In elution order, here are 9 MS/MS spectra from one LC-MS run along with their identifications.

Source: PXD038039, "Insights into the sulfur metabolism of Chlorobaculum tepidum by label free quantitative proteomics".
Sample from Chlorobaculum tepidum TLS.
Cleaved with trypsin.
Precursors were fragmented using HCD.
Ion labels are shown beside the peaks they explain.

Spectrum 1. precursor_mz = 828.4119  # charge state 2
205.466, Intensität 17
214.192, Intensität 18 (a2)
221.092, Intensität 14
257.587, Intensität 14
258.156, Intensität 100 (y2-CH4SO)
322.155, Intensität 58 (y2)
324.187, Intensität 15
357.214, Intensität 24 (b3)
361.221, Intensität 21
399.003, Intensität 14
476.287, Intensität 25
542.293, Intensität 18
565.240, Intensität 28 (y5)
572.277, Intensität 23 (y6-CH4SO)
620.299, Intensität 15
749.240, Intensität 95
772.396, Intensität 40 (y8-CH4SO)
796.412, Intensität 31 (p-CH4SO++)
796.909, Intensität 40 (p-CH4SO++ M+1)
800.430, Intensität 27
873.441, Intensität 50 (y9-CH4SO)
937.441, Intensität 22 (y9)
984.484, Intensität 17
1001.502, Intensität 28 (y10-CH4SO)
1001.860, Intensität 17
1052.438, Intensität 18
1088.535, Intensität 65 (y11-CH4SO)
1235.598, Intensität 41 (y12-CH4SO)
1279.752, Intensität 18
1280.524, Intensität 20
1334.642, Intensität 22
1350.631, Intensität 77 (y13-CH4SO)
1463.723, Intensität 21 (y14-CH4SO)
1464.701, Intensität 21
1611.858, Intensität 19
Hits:
1) KIDFSQTSLAGADM[+15.9949]R (prob. 0.90)

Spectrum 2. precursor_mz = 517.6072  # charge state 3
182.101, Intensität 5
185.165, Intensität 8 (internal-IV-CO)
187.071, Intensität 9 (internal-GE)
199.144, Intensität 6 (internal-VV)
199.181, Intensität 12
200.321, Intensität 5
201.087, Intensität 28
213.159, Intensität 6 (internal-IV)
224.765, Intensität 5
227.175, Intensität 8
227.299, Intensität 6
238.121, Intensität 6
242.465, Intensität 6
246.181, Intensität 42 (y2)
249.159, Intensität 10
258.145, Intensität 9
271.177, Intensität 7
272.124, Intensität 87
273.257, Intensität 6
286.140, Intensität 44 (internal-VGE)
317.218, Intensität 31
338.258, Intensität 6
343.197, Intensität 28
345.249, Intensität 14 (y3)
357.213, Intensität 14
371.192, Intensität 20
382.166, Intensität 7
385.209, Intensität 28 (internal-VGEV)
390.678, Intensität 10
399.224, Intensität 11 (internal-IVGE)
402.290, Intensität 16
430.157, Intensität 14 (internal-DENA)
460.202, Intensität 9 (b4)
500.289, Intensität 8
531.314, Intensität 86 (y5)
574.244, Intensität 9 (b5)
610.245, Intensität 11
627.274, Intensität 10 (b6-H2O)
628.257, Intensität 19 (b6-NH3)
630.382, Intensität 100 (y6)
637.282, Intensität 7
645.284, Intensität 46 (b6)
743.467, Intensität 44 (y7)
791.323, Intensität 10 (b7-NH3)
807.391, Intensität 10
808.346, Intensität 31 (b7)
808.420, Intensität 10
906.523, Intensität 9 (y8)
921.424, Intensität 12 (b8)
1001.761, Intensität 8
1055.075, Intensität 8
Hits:
1) SKDENAYIVGEVVK (prob. 0.99)

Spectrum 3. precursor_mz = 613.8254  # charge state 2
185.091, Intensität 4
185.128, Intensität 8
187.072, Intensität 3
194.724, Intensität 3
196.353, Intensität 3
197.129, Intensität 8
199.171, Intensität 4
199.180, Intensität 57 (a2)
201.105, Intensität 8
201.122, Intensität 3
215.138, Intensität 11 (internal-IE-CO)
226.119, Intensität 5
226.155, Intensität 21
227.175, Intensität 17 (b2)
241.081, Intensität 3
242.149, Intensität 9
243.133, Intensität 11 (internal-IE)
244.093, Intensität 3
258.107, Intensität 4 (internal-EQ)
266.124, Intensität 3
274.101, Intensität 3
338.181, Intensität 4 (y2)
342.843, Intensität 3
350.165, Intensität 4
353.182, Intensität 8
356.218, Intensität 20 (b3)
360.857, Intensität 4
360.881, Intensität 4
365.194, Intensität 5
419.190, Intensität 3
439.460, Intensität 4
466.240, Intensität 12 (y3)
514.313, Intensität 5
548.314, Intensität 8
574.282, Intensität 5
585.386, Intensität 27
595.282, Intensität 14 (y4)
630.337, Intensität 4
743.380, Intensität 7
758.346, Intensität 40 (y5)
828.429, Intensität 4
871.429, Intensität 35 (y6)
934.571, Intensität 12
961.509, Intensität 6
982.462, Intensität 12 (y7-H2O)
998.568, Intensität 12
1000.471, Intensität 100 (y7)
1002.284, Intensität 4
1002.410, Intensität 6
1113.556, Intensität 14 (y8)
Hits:
1) IIELYEQYR (prob. 0.99)

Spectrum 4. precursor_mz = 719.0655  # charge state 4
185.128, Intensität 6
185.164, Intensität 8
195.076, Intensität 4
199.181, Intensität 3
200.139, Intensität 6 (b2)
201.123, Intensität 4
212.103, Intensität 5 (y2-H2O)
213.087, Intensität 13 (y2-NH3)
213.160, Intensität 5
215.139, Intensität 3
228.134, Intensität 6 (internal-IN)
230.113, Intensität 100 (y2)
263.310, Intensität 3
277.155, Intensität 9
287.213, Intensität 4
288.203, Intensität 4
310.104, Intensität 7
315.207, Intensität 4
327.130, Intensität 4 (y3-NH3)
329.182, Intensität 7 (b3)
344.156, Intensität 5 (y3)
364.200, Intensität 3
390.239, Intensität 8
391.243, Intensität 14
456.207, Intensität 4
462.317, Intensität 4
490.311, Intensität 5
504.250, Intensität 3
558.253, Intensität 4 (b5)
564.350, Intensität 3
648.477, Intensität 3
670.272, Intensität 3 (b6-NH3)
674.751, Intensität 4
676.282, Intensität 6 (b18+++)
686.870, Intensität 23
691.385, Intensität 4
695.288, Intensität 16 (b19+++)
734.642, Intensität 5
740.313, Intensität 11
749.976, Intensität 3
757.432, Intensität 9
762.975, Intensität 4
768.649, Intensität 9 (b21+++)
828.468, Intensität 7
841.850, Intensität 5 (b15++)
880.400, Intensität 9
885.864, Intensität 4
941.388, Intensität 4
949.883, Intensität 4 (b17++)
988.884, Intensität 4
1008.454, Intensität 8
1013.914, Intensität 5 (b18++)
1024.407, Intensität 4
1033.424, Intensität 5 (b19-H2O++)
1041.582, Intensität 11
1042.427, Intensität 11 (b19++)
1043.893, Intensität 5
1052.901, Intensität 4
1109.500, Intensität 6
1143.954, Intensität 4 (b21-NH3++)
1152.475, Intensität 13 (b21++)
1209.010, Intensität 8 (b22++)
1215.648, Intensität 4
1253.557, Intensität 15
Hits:
1) AKENDEMSGLDHSMHSEQGYGLINPN (prob. 0.90)

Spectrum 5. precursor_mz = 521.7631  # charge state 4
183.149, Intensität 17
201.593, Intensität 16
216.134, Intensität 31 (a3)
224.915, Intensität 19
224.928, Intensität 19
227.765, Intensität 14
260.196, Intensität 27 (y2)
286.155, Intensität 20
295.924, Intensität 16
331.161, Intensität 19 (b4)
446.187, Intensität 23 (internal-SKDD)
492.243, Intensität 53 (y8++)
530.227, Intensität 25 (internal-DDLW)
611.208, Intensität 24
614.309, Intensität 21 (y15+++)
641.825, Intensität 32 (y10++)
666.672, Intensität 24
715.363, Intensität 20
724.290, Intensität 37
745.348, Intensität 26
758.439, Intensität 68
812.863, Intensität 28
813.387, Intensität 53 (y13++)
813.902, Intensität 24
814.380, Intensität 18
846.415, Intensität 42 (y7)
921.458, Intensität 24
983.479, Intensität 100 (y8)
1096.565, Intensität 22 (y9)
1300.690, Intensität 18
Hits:
1) SGVSKDDLWIHDENDLIK (prob. 0.90)

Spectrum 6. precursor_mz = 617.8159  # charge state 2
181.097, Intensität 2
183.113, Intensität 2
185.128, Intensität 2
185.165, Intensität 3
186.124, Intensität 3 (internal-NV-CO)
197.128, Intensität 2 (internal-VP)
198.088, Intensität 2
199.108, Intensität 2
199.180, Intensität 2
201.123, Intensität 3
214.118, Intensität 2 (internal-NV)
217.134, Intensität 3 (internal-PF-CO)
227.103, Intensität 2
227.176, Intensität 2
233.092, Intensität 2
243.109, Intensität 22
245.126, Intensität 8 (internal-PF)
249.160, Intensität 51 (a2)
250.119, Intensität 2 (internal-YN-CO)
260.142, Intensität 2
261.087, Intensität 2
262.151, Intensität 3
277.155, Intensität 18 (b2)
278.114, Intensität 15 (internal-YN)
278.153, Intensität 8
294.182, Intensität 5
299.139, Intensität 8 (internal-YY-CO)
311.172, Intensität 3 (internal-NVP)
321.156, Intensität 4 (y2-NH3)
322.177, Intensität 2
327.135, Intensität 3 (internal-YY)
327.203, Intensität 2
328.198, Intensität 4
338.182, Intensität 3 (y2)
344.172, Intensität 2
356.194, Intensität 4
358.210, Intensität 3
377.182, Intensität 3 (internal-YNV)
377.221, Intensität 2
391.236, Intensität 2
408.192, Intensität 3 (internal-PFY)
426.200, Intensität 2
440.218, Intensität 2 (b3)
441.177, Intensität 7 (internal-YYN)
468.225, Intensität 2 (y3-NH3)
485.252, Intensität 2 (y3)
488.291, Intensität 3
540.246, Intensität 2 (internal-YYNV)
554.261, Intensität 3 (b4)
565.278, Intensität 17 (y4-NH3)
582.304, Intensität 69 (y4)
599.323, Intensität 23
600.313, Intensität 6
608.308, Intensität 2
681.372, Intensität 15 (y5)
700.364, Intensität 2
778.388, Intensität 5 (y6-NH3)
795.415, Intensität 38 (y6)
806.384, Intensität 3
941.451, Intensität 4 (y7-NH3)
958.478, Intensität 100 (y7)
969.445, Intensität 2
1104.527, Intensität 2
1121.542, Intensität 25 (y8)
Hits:
1) IYYNVPFYR (prob. 0.99)

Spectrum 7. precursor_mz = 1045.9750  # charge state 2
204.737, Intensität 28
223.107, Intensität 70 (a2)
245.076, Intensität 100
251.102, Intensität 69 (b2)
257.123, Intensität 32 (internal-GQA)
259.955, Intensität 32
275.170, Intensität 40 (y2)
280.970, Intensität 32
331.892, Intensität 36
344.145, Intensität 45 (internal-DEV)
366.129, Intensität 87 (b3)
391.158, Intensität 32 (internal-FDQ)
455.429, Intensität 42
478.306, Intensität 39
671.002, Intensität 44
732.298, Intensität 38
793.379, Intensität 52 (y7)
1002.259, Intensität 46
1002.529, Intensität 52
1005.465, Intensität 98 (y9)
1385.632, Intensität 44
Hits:
1) SYDEVIFMTPDGQAFDQK (prob. 0.90)

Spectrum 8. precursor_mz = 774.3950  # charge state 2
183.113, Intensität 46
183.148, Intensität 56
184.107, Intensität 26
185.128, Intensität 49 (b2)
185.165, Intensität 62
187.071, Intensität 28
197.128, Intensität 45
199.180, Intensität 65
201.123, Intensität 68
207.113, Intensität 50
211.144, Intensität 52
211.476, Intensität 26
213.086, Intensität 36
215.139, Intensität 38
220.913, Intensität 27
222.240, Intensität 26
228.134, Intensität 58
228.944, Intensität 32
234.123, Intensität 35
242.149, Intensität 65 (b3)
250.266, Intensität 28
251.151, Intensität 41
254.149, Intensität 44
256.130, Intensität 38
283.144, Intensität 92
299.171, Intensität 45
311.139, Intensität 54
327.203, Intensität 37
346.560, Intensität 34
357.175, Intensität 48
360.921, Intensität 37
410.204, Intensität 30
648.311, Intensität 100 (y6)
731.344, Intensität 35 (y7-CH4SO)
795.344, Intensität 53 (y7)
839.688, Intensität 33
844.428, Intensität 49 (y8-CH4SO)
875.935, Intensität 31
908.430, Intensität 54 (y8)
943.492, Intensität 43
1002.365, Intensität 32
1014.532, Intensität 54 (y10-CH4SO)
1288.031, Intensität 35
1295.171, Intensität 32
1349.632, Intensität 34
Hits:
1) LAGLDAVIM[+15.9949]PGFGDR (prob. 0.90)

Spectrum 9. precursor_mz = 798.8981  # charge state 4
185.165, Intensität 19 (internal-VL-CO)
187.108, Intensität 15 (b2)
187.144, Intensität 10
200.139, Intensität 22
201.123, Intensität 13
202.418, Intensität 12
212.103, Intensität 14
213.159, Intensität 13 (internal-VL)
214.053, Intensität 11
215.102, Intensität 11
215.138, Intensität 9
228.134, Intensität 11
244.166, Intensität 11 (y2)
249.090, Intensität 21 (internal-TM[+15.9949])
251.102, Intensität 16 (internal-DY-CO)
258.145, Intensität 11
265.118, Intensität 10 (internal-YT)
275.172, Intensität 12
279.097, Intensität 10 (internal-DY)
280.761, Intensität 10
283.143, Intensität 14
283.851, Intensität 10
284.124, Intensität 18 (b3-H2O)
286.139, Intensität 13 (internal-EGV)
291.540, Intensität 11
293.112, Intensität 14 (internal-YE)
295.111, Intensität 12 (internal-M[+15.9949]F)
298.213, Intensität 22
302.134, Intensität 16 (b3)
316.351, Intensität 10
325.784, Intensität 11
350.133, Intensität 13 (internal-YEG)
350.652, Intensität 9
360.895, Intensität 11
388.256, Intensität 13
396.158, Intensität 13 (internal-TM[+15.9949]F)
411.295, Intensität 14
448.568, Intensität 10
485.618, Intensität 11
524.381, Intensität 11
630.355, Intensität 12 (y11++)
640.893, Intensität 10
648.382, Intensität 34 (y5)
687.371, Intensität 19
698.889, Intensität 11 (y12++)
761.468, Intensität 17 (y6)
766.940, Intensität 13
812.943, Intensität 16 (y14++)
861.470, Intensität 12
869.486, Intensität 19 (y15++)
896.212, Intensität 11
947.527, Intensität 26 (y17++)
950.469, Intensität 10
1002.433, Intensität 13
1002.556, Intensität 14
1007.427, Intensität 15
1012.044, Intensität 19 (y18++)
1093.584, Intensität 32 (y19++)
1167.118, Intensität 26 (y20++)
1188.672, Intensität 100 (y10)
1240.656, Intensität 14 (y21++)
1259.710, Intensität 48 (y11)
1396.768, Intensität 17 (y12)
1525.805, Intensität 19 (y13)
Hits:
1) VSDYTM[+15.9949]FFYEGVLVEHAPTTQLFTRPK (prob. 0.99)